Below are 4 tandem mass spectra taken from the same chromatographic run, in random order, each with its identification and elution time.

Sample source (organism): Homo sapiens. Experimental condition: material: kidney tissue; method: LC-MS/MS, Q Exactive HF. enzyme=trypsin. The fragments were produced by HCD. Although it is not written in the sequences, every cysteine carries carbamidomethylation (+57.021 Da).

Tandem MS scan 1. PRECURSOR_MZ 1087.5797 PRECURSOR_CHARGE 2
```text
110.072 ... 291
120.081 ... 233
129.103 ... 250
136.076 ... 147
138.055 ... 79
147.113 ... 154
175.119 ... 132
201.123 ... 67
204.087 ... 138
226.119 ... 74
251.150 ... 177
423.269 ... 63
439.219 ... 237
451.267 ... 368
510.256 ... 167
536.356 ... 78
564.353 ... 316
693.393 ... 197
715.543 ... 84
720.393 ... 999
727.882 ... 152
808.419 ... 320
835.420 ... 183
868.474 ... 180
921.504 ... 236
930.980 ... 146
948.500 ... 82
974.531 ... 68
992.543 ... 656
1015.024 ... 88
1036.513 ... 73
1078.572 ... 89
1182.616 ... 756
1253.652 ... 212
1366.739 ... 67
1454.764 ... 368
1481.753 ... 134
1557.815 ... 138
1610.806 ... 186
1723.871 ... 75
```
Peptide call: VTIHLEDLAPHLDPLAYEK
Confidence: firm
Ion assignments: imm. H = 110.07, y1-H2O = 129.10, imm. Y = 136.08, y1 = 147.11, b2 = 201.12, IH internal = 251.15, a4 = 423.27, y3 = 439.22, b4 = 451.27, y4 = 510.26, a5 = 536.36, b5 = 564.35, b6 = 693.39, y6 = 720.39, b13++ = 727.88, b7 = 808.42, y7 = 835.42, b16++ = 868.47, b8 = 921.50, y16++ = 930.98, y8 = 948.50, b9-H2O = 974.53, b9 = 992.54, precursor-H2O++ = 1078.57, y10 = 1182.62, y11 = 1253.65, y12 = 1366.74, b13 = 1454.76, y13 = 1481.75, y14 = 1610.81
Elution time: 84.7 minutes

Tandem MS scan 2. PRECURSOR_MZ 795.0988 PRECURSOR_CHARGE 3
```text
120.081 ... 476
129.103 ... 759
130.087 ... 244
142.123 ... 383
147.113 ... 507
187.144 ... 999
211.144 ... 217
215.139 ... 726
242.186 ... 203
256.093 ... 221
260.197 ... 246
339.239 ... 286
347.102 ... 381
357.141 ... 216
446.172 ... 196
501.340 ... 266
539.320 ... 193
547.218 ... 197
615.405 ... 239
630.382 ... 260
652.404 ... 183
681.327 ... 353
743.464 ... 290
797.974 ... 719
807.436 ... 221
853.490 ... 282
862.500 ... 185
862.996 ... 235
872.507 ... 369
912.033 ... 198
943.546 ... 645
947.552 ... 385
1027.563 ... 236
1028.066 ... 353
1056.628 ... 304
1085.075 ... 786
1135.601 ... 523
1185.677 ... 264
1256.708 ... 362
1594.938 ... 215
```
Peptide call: ITDCAVEPLKAELAELEQLIK
Confidence: firm
Ion assignments: y1-H2O = 129.10, y1-NH3 = 130.09, y1 = 147.11, y3++ = 187.14, PL internal = 211.14, b2 = 215.14, y2-H2O = 242.19, y2 = 260.20, PLK internal = 339.24, DCA internal = 347.10, DCAV internal = 446.17, y4 = 501.34, PLKAE internal = 539.32, y5 = 630.38, PLKAEL internal = 652.40, y6 = 743.46, y14++ = 797.97, y15-H2O++ = 853.49, y15++ = 862.50, y15++ isotope = 863.00, y7 = 872.51, y16++ = 912.03, y8 = 943.55, y17++ = 947.55, y18++ = 1027.56, y18++ isotope = 1028.07, y9 = 1056.63, y19++ = 1085.08, y20++ = 1135.60, y10 = 1185.68, y11 = 1256.71, y14 = 1594.94
Elution time: 105.5 minutes

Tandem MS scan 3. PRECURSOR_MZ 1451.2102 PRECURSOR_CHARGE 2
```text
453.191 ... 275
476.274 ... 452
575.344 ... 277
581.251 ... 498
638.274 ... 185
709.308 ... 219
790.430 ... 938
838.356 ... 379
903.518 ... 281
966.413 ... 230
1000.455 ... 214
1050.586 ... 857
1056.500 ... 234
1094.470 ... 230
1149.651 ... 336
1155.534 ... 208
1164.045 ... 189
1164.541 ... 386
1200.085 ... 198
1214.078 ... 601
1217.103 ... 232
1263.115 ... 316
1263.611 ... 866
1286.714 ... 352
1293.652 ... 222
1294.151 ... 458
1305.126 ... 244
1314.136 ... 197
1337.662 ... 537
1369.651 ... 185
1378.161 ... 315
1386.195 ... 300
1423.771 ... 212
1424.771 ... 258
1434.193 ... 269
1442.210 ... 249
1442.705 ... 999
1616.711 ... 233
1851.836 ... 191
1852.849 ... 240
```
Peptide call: MPSHQGAEQQQQQHHVFISQVVTEK
Confidence: firm
Ion assignments: b4 = 453.19, y4 = 476.27, y5 = 575.34, b5 = 581.25, b6 = 638.27, b7 = 709.31, y7 = 790.43, b8 = 838.36, y8 = 903.52, b9 = 966.41, y9 = 1050.59, b18++ = 1056.50, b10 = 1094.47, y10 = 1149.65, b20-NH3++ = 1155.53, b20++ = 1164.05, b20++ isotope = 1164.54, b22++ = 1263.12, b22++ isotope = 1263.61, y11 = 1286.71, y22++ = 1293.65, y22++ isotope = 1294.15, b23-NH3++ = 1305.13, b24-NH3++ = 1369.65, b24++ = 1378.16, y12 = 1423.77, y12 isotope = 1424.77, precursor-H2O++ = 1442.21, precursor-NH3++ = 1442.71, b16 = 1851.84, b16 isotope = 1852.85
Elution time: 39.7 minutes

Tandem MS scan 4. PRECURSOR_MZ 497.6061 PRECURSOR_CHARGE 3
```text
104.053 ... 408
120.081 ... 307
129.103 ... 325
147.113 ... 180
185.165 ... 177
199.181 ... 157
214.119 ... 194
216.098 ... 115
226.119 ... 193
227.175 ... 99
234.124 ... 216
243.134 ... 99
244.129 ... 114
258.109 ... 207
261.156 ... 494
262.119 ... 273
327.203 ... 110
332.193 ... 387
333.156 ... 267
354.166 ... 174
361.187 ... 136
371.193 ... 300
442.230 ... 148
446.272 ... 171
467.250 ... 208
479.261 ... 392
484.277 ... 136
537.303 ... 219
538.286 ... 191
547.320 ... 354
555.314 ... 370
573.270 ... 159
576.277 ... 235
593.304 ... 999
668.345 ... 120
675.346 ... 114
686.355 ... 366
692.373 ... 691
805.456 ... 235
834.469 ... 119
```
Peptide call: QELLAMLVNFANK
Confidence: firm
Ion assignments: imm. M = 104.05, imm. F = 120.08, y1-H2O = 129.10, y1 = 147.11, LL-CO internal = 199.18, VN internal = 214.12, LL internal = 227.18, NF-CO internal = 234.12, EL internal = 243.13, y2-NH3 = 244.13, b2 = 258.11, y2 = 261.16, NF internal = 262.12, LVN internal = 327.20, y3 = 332.19, NFA internal = 333.16, b3-NH3 = 354.17, VNF internal = 361.19, b3 = 371.19, b4-NH3 = 467.25, y4 = 479.26, b4 = 484.28, b5-H2O = 537.30, b5-NH3 = 538.29, b5 = 555.31, y5-NH3 = 576.28, y5 = 593.30, b6-H2O = 668.35, y6-NH3 = 675.35, b6 = 686.36, y6 = 692.37, y7 = 805.46
Elution time: 103.3 minutes